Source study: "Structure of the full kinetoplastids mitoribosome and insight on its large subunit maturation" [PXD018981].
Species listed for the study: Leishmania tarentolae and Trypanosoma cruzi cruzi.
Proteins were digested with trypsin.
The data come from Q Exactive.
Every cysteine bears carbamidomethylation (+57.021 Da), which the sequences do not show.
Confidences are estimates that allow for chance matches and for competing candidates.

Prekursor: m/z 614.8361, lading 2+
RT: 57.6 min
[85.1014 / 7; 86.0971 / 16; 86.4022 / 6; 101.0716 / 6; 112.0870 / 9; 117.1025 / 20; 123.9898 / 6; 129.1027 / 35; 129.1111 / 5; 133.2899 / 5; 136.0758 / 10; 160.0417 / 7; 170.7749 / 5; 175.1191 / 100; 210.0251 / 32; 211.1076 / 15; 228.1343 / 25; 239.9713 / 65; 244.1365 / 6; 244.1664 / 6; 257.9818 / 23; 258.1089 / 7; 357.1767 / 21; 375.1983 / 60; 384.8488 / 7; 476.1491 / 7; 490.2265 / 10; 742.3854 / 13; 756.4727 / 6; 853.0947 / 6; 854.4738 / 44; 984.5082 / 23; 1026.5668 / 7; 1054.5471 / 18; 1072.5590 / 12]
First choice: VQELLRDAER
ID confidence: secure
Monoisotopic mass: 1227.6571 Da | Precursor mass error: +0.4 ppm | Bond coverage: 5 of 9 | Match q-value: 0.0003 | From protein: Enoyl-CoA hydratase/isomerase domain-containing protein (LtaPh_3633800, A0A640KUU3) | Species: Leishmania tarentolae | Order not fixed by the main ion series: V1-Q2, L4-R6, A8-E9
Peak annotations: 86.0971 (imm L/I), 101.0716 (imm Q), 112.0870 (imm R-NH3), 175.1191 (y1+), 211.1076 (b2-NH3+), 228.1343 (b2+), 258.1089 (int(QE)), 357.1767 (b3+), 375.1983 (y3+), 490.2265 (y4+), 742.3854 (y6-NH3+), 854.4738 (b7+), 984.5082 (y8-NH3+), 1054.5471 (b9+)